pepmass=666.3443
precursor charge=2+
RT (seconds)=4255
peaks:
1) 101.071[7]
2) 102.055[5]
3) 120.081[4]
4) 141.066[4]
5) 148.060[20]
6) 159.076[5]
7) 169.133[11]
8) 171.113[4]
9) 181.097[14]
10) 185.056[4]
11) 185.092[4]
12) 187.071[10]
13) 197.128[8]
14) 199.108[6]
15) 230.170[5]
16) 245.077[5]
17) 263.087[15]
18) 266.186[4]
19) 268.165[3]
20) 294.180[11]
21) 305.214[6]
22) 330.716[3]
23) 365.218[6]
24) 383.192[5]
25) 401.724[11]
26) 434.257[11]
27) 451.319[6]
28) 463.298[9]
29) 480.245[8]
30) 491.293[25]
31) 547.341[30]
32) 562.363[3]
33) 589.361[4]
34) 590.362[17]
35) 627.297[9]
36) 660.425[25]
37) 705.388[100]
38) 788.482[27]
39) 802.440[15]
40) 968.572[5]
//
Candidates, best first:
#1 [TMTpro]-WVDPPVADE, probability 99%
Modifications: a TMTpro tag on the N-terminus; Molecular formula: C55[13C]7H91N11[15N]2O19; Calculated monoisotopic mass: 1330.6730 Da; Explained intensity: 63%; Backbone bonds with an ion: 6 of 8; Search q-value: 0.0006; Neutral mass: 1330.674 Da; Residues whose order the peaks leave open: P5-A7
Marked peaks:
148.060,y1
263.087,y2
627.297,y6
491.293,b1
590.362,b2
705.388,b3
802.440,b4
245.077,y2-H2O
463.298,a1
562.363,a2
159.076,AD-CO internal
169.133,PV-CO internal
171.113,VA internal
187.071,AD internal
197.128,PV internal
268.165,PVA internal
294.180,PPV internal
365.218,PPVA internal
383.192,PVAD internal
480.245,PPVAD internal
102.055,immonium E
305.214,cleaved tag

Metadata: In terms of species, the sample is from Arabidopsis thaliana. Experimental condition: material: seedlings; medium: MS solid medium. The protein sample was treated with trypsin for digestion. Acquired on Q Exactive HF with HCD.